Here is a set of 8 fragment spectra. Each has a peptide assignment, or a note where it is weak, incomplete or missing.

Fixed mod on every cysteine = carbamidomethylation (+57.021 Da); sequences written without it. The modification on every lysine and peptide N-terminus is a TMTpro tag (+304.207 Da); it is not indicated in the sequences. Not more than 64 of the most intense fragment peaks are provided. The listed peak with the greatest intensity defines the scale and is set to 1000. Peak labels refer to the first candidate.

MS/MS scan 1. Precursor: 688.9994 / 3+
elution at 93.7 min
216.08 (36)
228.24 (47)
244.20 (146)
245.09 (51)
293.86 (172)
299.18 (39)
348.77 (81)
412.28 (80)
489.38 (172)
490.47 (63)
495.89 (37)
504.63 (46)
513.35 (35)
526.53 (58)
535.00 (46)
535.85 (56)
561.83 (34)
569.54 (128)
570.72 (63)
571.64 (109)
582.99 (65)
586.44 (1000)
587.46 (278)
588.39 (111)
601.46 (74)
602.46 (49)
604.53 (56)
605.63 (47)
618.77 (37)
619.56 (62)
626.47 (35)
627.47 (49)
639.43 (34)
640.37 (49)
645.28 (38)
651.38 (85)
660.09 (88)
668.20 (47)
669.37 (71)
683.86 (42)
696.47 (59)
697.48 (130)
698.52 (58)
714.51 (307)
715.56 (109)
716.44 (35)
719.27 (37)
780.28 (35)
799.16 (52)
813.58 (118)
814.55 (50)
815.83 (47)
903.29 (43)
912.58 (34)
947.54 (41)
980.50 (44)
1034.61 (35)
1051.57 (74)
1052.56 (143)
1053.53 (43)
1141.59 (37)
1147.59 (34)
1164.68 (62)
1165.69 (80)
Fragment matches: y6 697.48 | b3 696.47 | b3^2 348.77 | b7 1051.57 | b7-NH3 1034.61 | b8^2 or a2 569.54 | y6 isotope 698.52
Leading candidate: YEVQLGGSMVSMSGCR [90%]
Species: Homo sapiens

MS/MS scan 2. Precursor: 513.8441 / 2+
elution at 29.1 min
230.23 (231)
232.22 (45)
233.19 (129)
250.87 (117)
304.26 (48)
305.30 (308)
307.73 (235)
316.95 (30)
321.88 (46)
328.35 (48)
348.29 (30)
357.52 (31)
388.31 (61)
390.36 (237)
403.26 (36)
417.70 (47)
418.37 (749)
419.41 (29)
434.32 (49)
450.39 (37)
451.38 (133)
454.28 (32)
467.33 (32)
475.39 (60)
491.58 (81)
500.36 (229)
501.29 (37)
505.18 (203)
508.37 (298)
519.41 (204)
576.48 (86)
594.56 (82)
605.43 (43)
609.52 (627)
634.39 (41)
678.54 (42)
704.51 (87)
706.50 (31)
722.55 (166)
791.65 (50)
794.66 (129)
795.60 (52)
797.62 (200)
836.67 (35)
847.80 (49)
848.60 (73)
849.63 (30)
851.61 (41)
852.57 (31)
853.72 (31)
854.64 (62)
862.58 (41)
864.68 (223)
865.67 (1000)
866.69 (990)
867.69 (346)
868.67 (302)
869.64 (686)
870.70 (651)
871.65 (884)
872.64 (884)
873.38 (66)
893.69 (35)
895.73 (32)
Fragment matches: none made
Leading candidate: no reliable match

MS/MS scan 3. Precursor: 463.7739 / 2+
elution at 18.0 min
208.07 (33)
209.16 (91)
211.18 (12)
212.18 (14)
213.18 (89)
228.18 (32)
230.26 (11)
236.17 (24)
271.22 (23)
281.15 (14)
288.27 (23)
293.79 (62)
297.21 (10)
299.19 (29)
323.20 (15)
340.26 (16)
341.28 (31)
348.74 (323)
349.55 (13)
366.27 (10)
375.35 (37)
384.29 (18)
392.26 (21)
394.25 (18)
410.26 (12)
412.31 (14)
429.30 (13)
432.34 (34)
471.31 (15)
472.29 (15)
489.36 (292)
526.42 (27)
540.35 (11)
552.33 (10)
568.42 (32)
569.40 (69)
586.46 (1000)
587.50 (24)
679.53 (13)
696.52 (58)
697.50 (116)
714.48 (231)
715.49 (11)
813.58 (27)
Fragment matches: none made
Leading candidate: unassigned

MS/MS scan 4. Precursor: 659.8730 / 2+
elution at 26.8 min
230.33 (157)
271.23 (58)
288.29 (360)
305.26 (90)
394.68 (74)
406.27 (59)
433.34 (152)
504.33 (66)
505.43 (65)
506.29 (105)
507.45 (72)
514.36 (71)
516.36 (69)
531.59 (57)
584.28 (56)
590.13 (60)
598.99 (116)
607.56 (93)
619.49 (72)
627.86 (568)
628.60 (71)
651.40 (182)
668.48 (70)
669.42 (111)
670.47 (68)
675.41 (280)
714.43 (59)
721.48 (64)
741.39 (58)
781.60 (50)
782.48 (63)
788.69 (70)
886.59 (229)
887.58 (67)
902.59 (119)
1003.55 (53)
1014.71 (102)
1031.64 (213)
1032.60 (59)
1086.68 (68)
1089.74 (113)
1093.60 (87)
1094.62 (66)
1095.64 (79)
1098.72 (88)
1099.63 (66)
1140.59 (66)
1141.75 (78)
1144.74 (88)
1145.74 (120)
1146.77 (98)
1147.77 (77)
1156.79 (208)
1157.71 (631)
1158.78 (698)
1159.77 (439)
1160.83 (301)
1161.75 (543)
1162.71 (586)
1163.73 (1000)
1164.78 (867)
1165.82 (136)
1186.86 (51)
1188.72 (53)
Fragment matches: y2 288.29 | y8 886.59 | b1 433.34 | b4 675.41 | b6 902.59 | b7 1031.64 | b8 1144.74 | y2-NH3 271.23 | y4-NH3 514.36 | y6-NH3 741.39 | y8 isotope 887.58 | b7 isotope 1032.60
Leading candidate: QGANINEIR [80%]

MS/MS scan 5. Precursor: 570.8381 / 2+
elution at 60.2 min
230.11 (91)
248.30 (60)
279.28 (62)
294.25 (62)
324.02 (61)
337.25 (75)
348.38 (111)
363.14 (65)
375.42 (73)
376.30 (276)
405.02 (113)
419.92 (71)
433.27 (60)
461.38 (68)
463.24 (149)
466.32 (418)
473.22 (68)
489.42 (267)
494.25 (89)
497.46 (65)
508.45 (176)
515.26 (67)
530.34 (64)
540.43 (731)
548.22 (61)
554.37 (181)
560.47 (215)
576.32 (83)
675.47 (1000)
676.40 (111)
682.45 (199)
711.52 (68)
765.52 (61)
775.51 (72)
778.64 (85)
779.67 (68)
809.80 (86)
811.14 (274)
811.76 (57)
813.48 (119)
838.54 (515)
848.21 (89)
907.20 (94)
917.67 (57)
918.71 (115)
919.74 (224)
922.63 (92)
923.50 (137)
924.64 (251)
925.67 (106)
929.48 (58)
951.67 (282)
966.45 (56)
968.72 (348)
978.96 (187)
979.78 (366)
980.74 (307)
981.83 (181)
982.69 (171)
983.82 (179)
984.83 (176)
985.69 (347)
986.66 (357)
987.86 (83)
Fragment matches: none made
Leading candidate: none found

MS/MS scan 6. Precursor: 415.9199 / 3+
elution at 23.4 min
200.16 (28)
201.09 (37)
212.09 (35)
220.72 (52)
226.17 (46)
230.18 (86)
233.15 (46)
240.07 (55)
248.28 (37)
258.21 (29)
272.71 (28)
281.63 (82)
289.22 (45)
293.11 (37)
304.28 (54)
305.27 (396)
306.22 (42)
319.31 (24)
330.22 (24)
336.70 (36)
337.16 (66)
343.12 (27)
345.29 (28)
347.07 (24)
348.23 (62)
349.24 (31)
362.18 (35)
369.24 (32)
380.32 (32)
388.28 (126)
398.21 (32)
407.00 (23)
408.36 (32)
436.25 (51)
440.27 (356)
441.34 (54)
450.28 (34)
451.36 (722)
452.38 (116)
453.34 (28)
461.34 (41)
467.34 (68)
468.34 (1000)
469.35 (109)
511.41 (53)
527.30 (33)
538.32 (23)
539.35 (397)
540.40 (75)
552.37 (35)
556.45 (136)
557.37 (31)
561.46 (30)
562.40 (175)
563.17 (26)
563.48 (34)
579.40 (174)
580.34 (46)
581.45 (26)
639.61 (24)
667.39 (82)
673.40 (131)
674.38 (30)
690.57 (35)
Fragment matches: y1 451.36 | y3^2 305.27 | b1 362.18 | b3-H2O 562.40 | y1 isotope 452.38
Leading candidate: GFAGGTK [70%]

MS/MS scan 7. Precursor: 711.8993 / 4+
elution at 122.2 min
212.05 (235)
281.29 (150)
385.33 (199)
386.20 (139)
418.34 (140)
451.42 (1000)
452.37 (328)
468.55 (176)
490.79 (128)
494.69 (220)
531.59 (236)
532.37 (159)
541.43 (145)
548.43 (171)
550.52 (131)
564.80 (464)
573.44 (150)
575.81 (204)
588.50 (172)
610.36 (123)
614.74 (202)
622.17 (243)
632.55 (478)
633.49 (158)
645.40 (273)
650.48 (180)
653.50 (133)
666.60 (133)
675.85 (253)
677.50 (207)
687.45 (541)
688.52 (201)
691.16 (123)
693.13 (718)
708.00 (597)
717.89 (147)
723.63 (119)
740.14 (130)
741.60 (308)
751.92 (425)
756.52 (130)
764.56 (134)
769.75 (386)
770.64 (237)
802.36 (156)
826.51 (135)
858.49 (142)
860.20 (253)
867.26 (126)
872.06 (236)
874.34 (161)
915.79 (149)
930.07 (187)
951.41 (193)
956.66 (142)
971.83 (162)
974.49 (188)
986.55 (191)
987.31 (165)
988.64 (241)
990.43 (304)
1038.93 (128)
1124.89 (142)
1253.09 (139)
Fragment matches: none made
Leading candidate: unassigned

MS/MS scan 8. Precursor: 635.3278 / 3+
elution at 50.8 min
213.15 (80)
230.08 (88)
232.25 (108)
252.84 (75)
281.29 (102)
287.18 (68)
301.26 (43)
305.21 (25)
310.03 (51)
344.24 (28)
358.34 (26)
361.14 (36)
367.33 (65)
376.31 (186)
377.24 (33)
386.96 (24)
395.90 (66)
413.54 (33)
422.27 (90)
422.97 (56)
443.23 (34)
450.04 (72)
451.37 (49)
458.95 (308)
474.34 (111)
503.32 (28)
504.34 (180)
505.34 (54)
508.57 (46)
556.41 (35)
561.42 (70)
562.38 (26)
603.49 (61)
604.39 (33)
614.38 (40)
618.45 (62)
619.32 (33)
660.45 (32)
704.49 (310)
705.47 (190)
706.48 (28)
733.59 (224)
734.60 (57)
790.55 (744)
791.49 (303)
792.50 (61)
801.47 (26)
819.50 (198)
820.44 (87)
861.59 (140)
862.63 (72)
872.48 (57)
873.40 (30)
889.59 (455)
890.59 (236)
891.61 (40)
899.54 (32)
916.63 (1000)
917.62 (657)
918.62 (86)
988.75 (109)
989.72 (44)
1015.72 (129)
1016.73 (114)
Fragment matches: y2 232.25 | y4 474.34 | y5 603.49 | y6 704.49 | y7 819.50 | y8 916.63 | y8^2 458.95 | y9 1015.72 | y9^2 508.57 | b1 376.31 | b2 504.34 | b3 561.42 | b3^2 281.29 | b4 618.45 | b5 733.59 | b6 790.55 | b7 889.59 | b8 988.75 | y7-H2O 801.47 | a7 861.59 | b1 isotope 377.24 | b2 isotope 505.34 | b3 isotope 562.38 | b4 isotope 619.32 | b5 isotope 734.60 | b6 isotope 791.49 | y7 isotope 820.44 | b7 isotope 890.59 | y8 isotope 917.62 | b8 isotope 989.72
Leading candidate: AQGGDGVVPDTELEGR [99%]
Species: Homo sapiens

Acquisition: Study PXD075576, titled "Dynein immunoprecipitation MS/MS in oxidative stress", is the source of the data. The specimen is from Homo sapiens. Protein digestion was performed with trypsin. Peptides were fragmented with HCD and the spectra were recorded on Orbitrap Eclipse. Expect fragment mass errors of up to 0.5 m/z.